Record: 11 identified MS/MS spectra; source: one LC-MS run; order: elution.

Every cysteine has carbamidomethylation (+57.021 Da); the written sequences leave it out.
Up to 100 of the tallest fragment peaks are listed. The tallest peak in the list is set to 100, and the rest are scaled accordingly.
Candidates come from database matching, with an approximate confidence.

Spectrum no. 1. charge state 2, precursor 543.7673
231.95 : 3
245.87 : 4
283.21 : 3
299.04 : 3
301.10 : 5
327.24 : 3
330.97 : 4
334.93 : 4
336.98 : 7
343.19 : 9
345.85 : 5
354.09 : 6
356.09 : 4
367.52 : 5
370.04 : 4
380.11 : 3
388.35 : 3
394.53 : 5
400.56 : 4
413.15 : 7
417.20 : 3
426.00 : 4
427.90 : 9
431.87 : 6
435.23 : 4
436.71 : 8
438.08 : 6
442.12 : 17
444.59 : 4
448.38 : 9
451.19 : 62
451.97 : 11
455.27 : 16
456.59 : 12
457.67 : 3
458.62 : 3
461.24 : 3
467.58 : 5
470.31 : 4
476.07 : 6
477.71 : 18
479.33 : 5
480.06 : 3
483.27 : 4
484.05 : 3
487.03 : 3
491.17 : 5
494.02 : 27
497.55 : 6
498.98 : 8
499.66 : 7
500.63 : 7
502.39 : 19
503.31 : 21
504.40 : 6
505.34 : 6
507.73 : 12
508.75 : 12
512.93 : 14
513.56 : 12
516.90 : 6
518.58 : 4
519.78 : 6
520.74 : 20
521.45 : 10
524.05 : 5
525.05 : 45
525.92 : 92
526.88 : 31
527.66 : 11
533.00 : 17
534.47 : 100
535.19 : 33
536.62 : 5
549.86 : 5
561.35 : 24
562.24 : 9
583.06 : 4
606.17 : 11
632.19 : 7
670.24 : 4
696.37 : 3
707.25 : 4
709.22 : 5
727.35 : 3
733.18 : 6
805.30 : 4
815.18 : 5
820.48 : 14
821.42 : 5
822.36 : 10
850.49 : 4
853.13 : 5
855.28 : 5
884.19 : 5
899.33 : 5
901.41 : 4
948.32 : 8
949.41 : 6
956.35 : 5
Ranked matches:
  GGAPATAGSGGAGR (prob. 0.99)
Chemical formula: C42H71N17O17; Monoisotopic mass: 1085.5214 Da
Peak assignments: b4 283.21, y4-17 343.19, y5 417.20, y11(2+) 451.19, b6 455.27, parent-18(2+) 534.47, y7 561.35, y7 13C 562.24, b10 727.35, y11 901.41

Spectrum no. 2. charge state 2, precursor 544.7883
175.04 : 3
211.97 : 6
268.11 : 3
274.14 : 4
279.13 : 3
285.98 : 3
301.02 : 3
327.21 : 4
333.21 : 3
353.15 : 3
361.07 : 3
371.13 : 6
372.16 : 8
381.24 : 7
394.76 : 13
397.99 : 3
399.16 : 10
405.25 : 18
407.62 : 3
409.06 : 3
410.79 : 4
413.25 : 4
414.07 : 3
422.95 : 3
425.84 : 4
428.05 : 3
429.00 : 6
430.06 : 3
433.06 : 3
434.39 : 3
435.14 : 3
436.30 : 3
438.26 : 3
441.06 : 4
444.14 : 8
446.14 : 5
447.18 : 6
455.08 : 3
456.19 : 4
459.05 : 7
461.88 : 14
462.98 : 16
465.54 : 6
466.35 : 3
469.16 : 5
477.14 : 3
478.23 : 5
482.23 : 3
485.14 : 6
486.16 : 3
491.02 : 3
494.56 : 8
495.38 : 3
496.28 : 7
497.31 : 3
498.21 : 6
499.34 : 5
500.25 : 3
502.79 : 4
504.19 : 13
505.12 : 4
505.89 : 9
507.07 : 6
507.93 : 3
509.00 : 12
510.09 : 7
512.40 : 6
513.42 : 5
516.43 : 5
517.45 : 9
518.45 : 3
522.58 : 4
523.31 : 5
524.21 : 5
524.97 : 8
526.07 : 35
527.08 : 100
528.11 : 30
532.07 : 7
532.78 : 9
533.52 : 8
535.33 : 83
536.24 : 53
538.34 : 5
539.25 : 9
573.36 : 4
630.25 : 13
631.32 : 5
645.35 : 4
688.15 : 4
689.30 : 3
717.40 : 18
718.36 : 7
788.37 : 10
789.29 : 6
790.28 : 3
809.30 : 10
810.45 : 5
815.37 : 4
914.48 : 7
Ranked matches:
  ASAAASGEGLVR (prob. 0.99)
Chemical formula: C44H77N15O17; Monoisotopic mass: 1087.5622 Da
Peak assignments: y1 175.04, b3-18 211.97, y2 274.14, b4 301.02, b5 372.16, y8(2+) 394.76, y4 444.14, b7-18 498.21, parent-18(2+) 535.33, y5 573.36, y6 630.25, y6 13C 631.32, b8 645.35, y7 717.40, y7 13C 718.36, y8 788.37, y8 13C 789.29, b10 815.37, b11 914.48

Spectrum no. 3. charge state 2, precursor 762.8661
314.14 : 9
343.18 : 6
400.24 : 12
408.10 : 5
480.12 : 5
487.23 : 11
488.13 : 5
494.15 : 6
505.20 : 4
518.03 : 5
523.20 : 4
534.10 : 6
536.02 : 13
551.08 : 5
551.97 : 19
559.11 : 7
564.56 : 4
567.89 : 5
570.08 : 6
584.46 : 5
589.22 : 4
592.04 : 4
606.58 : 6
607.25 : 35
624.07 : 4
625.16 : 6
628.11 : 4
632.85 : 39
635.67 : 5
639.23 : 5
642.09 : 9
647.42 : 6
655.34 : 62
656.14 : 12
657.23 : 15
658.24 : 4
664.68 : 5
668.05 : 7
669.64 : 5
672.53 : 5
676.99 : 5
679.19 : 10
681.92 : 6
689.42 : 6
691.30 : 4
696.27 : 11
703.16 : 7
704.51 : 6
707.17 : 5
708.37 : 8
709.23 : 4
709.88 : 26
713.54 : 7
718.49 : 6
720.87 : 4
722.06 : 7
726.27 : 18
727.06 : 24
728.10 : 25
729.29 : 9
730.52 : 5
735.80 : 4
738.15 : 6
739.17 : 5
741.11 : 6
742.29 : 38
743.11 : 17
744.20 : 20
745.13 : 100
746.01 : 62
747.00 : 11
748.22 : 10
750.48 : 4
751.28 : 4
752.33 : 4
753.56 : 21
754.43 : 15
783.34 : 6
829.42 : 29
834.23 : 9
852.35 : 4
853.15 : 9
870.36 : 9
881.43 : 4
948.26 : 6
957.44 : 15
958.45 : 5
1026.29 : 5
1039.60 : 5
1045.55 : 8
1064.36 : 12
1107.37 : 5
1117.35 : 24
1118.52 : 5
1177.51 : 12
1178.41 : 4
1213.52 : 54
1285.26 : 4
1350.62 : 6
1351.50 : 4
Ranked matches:
  FLFCQSSPASGPAR (prob. 0.99)
Chemical formula: C67H101N19O20S; Monoisotopic mass: 1523.7191 Da
Peak assignments: y3 343.18, y4 400.24, y5 487.23, y5 13C 488.13, y12(2+) 632.85, y7 655.34, y7 13C 656.14, b5-17 679.19, b5 696.27, y8 742.29, y8 13C 743.11, b6 783.34, y9 829.42, b7-18 852.35, b7 870.36, y10 957.44, y10 13C 958.45, y11 1117.35, y11 13C 1118.52, b13 1350.62, b13 13C 1351.50

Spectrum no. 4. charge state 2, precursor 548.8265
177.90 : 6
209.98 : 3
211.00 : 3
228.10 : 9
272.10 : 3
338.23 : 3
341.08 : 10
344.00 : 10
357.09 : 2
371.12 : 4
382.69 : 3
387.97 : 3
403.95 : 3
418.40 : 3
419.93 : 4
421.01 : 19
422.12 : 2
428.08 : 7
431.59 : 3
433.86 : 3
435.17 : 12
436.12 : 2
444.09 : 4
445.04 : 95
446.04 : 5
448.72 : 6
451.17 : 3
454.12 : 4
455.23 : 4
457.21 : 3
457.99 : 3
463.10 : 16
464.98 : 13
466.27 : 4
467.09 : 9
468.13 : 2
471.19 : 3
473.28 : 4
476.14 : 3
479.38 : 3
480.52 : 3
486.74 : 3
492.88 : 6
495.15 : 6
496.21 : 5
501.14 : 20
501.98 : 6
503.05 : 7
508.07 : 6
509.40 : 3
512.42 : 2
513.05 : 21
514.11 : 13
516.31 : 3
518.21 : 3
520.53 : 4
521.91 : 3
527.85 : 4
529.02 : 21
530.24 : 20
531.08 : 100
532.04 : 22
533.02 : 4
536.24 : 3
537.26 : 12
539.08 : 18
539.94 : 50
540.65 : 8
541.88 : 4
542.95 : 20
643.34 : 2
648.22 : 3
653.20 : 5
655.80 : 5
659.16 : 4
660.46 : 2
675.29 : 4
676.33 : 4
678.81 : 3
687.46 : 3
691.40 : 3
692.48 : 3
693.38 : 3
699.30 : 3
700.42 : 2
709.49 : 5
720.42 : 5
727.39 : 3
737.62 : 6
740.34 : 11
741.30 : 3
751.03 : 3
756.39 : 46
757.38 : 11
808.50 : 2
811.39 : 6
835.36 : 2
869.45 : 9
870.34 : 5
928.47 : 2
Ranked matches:
  LNIPSALVNR (prob. 0.99)
Chemical formula: C48H85N15O14; Monoisotopic mass: 1095.6400 Da
Peak assignments: b2-18 209.98, b2 228.10, y2-17 272.10, b3 341.08, y3-17 371.12, y8(2+) 435.17, y4 501.14, y4 13C 501.98, parent-18(2+) 539.94, b7-18 691.40, y7 756.39, y7 13C 757.38, b8 808.50, y8 869.45, y8 13C 870.34

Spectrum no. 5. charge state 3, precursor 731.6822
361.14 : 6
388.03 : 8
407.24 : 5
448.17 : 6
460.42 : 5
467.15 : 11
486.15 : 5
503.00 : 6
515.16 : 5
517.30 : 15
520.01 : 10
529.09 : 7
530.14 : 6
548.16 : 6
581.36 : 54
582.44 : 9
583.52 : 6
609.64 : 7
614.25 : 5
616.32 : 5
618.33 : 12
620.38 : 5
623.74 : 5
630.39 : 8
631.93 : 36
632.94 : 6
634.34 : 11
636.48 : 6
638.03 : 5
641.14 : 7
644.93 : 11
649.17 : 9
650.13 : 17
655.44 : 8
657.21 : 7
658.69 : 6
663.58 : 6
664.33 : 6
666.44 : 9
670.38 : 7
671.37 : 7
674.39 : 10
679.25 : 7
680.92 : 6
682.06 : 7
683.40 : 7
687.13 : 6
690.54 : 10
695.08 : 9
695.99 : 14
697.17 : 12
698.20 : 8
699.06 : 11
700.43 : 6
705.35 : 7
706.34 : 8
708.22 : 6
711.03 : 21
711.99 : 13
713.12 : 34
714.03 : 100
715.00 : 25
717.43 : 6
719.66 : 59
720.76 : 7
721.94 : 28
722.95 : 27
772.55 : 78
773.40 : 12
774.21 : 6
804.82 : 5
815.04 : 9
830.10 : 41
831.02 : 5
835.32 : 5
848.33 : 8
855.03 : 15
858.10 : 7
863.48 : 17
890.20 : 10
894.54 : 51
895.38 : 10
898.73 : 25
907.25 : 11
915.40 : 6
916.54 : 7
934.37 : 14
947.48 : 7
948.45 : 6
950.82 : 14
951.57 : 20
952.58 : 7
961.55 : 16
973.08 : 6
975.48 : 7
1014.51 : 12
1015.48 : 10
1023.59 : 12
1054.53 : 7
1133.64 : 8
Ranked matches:
  EYIEDPDAVKPEGYDSIPR (prob. 0.99)
Chemical formula: C97H145N23O35; Monoisotopic mass: 2192.0273 Da
Peak assignments: y10(3+) or b3-18 388.03, y10(2+) 581.36, b5 650.13, y12(2+) 666.44, y14(2+) 772.55, y15(2+) 830.10, y16(2+) 894.54, b8-18 915.40, b17(2+) 961.55

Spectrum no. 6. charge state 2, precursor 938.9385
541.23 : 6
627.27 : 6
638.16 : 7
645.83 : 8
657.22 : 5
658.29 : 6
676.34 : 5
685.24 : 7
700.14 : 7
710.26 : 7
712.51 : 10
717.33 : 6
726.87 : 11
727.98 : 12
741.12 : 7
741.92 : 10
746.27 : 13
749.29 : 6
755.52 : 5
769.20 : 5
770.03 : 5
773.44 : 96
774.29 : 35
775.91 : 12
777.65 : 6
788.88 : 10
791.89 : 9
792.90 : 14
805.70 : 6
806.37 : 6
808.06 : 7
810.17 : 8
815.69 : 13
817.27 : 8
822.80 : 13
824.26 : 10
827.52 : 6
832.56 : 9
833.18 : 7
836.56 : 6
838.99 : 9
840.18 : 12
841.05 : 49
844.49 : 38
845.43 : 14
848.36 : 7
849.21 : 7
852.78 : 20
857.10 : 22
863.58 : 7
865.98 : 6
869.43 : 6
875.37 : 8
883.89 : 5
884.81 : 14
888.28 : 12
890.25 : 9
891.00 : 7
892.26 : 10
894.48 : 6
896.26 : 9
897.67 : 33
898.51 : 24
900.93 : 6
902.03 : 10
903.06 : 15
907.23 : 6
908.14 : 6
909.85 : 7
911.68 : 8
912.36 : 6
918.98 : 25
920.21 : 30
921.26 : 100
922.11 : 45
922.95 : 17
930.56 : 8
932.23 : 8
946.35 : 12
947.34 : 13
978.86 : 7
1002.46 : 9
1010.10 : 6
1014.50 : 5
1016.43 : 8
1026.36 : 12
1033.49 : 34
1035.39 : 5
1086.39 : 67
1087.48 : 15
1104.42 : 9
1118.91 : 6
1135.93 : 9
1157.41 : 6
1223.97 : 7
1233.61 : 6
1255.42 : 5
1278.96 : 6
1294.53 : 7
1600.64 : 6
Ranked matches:
  (+42.01)-MEVATATEASAPAASGGASR (prob. 0.90)
Chemical formula: C75H125N23O31S; Monoisotopic mass: 1875.8633 Da
Peak assignments: b6-18 627.27, y8-18 658.29, y8 676.34, b7 746.27, y9 773.44, y9 13C 774.29, y10-17 827.52, y10 844.49, y10 13C 845.43, b8 875.37, b9 946.35, y12 1002.46, b10 1033.49, b11 1104.42

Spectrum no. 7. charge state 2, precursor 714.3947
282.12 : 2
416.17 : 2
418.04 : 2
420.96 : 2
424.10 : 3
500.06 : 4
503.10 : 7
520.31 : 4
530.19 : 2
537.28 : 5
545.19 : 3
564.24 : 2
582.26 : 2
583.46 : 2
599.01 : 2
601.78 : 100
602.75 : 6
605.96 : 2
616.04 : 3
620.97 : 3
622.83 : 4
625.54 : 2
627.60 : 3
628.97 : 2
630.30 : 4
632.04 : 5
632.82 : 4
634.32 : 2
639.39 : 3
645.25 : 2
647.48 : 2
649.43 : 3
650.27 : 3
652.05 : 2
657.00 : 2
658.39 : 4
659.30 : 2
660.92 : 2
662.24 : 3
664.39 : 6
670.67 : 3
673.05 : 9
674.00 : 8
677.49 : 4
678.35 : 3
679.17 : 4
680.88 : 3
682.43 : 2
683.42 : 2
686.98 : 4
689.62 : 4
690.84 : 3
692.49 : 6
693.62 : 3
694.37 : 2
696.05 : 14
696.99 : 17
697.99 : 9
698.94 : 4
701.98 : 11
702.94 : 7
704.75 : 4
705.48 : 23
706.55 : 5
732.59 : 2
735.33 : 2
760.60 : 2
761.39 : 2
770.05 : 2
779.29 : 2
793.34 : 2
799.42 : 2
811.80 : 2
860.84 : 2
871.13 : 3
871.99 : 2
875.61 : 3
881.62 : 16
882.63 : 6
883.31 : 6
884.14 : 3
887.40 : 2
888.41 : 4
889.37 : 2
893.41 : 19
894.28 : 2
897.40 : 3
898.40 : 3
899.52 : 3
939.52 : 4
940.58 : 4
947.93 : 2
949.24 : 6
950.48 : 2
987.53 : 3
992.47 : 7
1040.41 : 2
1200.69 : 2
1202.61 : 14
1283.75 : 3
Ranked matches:
  QVAAAVETLEGALR (prob. 0.90)
Chemical formula: C61H106N18O21; Monoisotopic mass: 1426.7780 Da
Peak assignments: b3-17 282.12, y4 416.17, y5 545.19, y6 658.39, parent-18(2+) 705.48, y8 888.41, y8 13C 889.37, y9 987.53, y12 1200.69

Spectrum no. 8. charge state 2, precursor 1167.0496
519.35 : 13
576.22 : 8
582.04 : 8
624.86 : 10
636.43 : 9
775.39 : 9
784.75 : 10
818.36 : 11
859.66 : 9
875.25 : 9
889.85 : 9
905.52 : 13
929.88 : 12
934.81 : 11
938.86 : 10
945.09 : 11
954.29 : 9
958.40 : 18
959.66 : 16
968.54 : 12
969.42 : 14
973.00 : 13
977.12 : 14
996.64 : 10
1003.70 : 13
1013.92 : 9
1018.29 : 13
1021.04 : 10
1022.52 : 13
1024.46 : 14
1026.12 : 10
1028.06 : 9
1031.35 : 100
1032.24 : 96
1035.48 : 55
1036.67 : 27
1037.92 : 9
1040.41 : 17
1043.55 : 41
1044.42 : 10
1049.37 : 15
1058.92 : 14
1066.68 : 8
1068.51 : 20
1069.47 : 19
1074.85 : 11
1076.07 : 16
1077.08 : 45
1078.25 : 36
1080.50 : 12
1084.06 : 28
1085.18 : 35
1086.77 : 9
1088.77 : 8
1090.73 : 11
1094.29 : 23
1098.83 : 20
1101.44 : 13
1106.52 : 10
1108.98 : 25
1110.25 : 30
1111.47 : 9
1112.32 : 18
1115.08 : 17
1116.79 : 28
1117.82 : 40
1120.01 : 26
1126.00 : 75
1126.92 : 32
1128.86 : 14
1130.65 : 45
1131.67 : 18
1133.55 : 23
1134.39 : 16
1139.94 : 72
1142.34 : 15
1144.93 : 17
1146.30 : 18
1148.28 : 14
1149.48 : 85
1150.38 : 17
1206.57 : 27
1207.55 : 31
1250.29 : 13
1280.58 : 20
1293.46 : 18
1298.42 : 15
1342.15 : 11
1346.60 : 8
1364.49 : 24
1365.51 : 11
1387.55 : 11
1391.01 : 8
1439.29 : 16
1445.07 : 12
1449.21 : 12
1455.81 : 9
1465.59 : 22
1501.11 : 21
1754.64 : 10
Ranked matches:
  DFYNSQLTASGNPYDDTLLAK (prob. 0.90)
Chemical formula: C103H153N25O37; Monoisotopic mass: 2332.0859 Da
Peak assignments: y7 775.39, b8 969.42, y9 1035.48, y9 13C 1036.67, b9 1040.41, y10 1149.48, y10 13C 1150.38, y11 1206.57, y12 1293.46, b12 1298.42, y13-18 1346.60, y13 1364.49, y13 13C 1365.51, y14 1465.59

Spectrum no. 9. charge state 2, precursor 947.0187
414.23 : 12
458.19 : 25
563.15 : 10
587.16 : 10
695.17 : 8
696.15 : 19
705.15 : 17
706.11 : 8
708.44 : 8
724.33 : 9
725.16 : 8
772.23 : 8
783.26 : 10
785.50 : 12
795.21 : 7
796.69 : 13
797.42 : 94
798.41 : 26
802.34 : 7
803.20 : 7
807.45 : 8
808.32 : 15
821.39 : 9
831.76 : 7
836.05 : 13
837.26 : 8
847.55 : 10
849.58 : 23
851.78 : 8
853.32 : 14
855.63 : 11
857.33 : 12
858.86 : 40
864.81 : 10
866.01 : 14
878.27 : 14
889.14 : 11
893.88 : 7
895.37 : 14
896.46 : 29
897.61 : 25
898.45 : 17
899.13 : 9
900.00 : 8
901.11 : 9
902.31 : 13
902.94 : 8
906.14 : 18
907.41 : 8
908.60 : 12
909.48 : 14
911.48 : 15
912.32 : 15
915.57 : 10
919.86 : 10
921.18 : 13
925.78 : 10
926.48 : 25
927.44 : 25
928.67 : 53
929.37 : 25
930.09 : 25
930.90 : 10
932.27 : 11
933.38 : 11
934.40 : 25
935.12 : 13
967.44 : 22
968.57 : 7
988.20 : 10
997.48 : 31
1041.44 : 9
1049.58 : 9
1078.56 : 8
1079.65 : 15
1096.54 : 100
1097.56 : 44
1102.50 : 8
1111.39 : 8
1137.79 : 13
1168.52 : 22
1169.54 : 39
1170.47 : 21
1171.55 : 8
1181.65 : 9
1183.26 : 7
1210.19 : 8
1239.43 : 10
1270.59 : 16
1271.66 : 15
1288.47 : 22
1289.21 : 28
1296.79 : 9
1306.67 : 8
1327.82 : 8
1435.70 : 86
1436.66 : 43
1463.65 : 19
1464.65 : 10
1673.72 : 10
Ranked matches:
  VVVLNSGGGIAEPLEPALSA (prob. 0.90)
Chemical formula: C84H141N21O28; Monoisotopic mass: 1892.0255 Da
Peak assignments: y5 458.19, y6 587.16, b8-18 708.44, b9 783.26, y8 797.42, y8 13C 798.41, b10 896.46, y9 926.48, b11 967.44, b11 13C 968.57, y10 997.48, b12-18 1078.56, b12 1096.54, b12 13C 1097.56, b14 1306.67, b15 1435.70, b15 13C 1436.66

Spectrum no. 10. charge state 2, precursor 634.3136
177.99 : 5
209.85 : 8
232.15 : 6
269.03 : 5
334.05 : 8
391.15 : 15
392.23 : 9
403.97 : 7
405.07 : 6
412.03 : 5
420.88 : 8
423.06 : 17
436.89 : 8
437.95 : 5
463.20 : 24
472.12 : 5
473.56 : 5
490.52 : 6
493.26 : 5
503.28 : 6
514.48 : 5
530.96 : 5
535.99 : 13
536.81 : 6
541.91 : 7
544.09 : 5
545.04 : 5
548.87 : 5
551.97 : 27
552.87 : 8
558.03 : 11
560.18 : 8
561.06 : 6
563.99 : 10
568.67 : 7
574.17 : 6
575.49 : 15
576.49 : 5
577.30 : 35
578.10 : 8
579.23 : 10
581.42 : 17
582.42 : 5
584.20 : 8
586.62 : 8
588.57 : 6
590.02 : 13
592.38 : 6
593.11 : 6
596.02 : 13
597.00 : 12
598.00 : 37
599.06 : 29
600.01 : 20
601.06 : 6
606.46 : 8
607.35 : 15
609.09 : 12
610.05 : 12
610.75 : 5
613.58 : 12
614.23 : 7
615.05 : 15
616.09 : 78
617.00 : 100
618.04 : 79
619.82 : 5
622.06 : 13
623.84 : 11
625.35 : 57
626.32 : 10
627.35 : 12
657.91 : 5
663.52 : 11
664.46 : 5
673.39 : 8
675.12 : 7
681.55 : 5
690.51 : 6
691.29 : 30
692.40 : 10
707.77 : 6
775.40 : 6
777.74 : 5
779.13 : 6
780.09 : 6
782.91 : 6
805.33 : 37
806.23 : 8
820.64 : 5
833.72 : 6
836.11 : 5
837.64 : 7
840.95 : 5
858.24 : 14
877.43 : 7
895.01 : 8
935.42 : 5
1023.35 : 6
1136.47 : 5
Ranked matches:
  GYIENPTTM(+15.99)LL (prob. 0.95)
Chemical formula: C56H90N12O19S; Monoisotopic mass: 1266.6166 Da
Peak assignments: b3 334.05, b4 463.20, y4 493.26, b5-17 560.18, b5 577.30, b5 13C 578.10, parent-18(2+) 625.35, y6-18 673.39, y6 691.29, y6 13C 692.40, b7 775.40, y7 805.33, y7 13C 806.23, b8-18 858.24, b9 1023.35, b10 1136.47

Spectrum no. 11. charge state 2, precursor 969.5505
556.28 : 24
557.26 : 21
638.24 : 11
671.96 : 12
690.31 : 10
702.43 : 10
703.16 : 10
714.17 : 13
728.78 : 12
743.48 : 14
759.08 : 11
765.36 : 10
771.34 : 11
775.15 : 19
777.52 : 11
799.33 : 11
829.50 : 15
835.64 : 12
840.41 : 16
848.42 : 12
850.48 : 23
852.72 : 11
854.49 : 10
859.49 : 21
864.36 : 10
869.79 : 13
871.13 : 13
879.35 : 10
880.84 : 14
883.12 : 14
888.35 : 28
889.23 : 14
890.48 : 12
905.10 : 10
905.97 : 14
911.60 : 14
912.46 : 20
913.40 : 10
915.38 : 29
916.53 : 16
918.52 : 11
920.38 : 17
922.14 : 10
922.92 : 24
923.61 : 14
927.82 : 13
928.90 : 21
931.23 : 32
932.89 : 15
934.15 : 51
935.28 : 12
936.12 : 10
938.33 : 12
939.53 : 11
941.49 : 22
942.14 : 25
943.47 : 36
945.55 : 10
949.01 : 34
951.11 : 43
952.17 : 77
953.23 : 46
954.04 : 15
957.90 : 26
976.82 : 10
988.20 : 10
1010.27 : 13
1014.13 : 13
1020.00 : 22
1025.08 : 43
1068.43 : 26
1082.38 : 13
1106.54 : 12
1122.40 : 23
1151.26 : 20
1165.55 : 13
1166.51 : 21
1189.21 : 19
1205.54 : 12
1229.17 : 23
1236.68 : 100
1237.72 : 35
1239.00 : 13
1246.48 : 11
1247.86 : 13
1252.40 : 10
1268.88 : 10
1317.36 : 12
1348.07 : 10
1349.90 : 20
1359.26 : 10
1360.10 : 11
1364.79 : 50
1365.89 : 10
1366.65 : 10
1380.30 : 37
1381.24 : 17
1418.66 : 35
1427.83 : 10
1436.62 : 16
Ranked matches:
  EIFLAQPNLLELEAPIK (prob. 0.99)
Chemical formula: C91H148N20O26; Monoisotopic mass: 1937.0874 Da
Peak assignments: b5-18 556.28, b6 702.43, a7 771.34, y7 or b7 799.33, y8 912.46, y11 1236.68, y11 13C 1237.72, y12 1364.79, y12 13C 1365.89

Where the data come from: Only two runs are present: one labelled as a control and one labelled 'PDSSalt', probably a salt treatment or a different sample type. The digesting enzyme was trypsin. How were the ions fragmented? By CID. MS2 resolution: low (0.5 m/z tolerance).